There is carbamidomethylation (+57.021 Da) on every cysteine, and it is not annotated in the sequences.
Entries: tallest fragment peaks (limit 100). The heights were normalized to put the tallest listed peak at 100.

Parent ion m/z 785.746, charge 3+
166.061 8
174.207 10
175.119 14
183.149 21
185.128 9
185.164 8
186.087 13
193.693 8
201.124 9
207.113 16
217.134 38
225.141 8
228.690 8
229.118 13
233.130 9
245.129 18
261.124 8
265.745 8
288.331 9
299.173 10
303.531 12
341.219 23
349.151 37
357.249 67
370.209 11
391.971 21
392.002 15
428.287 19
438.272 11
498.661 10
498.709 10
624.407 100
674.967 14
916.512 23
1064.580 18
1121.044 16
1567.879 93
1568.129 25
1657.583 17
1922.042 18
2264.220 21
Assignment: NAYVDLALPFTSFYEPVAPIK - 0.90
Modifications: none
Monoisotopic mass: 2354.2198 Da
Intensity explained: 31%
Cleavages seen: 6 of 20
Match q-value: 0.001
What each peak is: 186.087 (b2) | 349.151 (b3) | 357.249 (y3) | 428.287 (y4) | 624.407 (y6) | 916.512 (y8)

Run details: Species sampled: Schistosoma mansoni. Experimental condition: material: esophageal fragment; time: adult, 45 days after mouse infection. The proteins underwent trypsin digestion.